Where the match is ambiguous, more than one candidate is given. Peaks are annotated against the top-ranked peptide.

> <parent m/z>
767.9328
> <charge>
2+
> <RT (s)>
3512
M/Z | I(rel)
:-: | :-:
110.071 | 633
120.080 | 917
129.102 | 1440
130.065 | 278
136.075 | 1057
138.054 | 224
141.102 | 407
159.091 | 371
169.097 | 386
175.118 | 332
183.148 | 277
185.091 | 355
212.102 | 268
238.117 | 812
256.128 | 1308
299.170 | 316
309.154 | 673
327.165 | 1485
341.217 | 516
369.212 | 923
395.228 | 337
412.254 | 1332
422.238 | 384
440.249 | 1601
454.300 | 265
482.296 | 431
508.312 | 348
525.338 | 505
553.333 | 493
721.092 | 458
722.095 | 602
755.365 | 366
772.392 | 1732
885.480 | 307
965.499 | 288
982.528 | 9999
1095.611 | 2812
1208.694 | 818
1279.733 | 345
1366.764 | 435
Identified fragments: 141.102 -> a2+; 169.097 -> b2+; 175.118 -> y1+; 185.091 -> internal PS; 238.117 -> b3-H2O+; 256.128 -> b3+; 299.170 -> a4+; 309.154 -> b4-H2O+; 327.165 -> b4+; 369.212 -> internal PSAI; 412.254 -> a5+; 422.238 -> b5-H2O+; 440.249 -> b5+; 482.296 -> internal PSAIL; 525.338 -> a6+; 553.333 -> b6+; 755.365 -> y7-NH3+; 772.392 -> y7+; 885.480 -> y8+; 965.499 -> y9-NH3+; 982.528 -> y9+; 1095.611 -> y10+; 1208.694 -> y11+; 1279.733 -> y12+; 1366.764 -> y13+
Potential peptides:
- APSAILPLPGQSVER (99%)
PTMs: none
Formula: C68H115N19O21
Theoretical neutral mass: 1533.8515 Da
Precursor mass error: -0.3 ppm
Backbone bonds with an ion: 8 of 14
Measured neutral mass: 1533.851 Da

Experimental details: Sample origin: Homo sapiens. Sample conditions: material: tumor tissue; clinical group: clear cell renal cell carcinoma; extract: HLA class II peptides (Tü39 and L243 immunoprecipitation). Measurement was carried out with no protease digestion. The instrument in this experiment was LTQ Orbitrap; ions were fragmented by HCD.